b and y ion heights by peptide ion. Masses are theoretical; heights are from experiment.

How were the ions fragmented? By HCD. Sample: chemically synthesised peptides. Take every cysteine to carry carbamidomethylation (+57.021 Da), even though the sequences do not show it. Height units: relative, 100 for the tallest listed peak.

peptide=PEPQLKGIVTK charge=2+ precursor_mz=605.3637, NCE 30
147.113 5 y1
227.103 22 b2
248.160 7 y2
324.155 1 b3
347.229 2 y3
443.790 1 y8^2
452.214 1 b4
492.316 100 y9^2
517.334 5 y5
556.837 2 y10^2
565.298 1 b5
645.429 4 y6
693.393 1 b6
758.513 6 y7
863.499 1 b8
886.572 2 y8
962.567 2 b9
983.625 35 y9
1063.615 2 b10
1112.667 1 y10

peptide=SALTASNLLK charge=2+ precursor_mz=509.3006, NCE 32
147.113 17 y1
159.076 40 b2
260.197 9 y2
272.160 16 b3
373.208 7 b4
373.281 3 y3
373.724 3 y7^2
430.266 4 y8^2
487.324 4 y4
574.356 21 y5
645.393 56 y6
746.441 100 y7
859.525 37 y8

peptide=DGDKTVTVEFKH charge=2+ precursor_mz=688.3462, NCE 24
156.077 100 y1
284.172 5 y2
416.178 8 b4
431.240 11 y3
517.225 11 b5
544.809 17 y9^2
560.283 10 y4
602.322 5 y10^2
616.294 14 b6
630.833 43 y11^2
659.351 8 y5
717.341 5 b7
760.399 18 y6
816.410 11 b8
859.467 12 y7
945.452 11 b9
960.515 19 y8
1092.521 9 b10
1220.616 44 b11

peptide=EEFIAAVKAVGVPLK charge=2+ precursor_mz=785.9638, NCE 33
147.113 26 y1
259.092 64 b2
260.197 10 y2
357.250 100 y3
406.161 59 b3
406.274 2 y8^2
455.808 1 y9^2
491.326 2 y10^2
513.340 16 y5
519.245 10 b4
526.845 11 y11^2
583.387 10 y12^2
590.282 9 b5
612.408 11 y6
656.921 17 y13^2
661.319 16 b6
683.445 20 y7
721.443 4 y14^2
760.388 9 b7
811.540 29 y8
888.483 1 b8
910.608 22 y9
959.520 6 b9
981.646 32 y10
1052.683 51 y11
1058.588 5 b10
1115.609 5 b11
1165.767 12 y12
1214.678 8 b12
1312.835 5 y13
1424.815 1 b14

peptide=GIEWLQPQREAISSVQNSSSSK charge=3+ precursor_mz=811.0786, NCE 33
147.113 23 y1
171.113 37 b2
234.145 14 y2
300.155 21 b3
486.235 21 b4
599.319 24 b5
609.284 28 y6
654.838 12 b11^2
737.342 31 y7
836.411 21 y8
852.929 100 y16^2
916.958 33 y17^2
923.443 19 y9
973.500 36 y18^2
1010.475 40 y10
1066.540 40 y19^2
1123.559 18 y11
1131.062 12 y20^2

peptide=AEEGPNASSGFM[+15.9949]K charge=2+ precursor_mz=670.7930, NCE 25
147.113 12 y1
201.087 100 b2
294.148 12 y2
330.130 27 b3
387.151 17 b4
429.195 1 y8^2
441.217 4 y3
477.721 43 y9^2
484.204 1 b5
498.238 15 y4
506.232 33 y10^2
570.753 71 y11^2
585.270 25 y5
598.247 6 b6
635.274 9 y12^2
669.284 13 b7
672.302 61 y6
743.339 20 y7
756.316 3 b8
843.348 1 b9
857.382 5 y8
900.369 1 b10
954.435 36 y9
1011.456 45 y10
1047.438 2 b11
1140.499 20 y11
1194.473 2 b12
1269.542 1 y12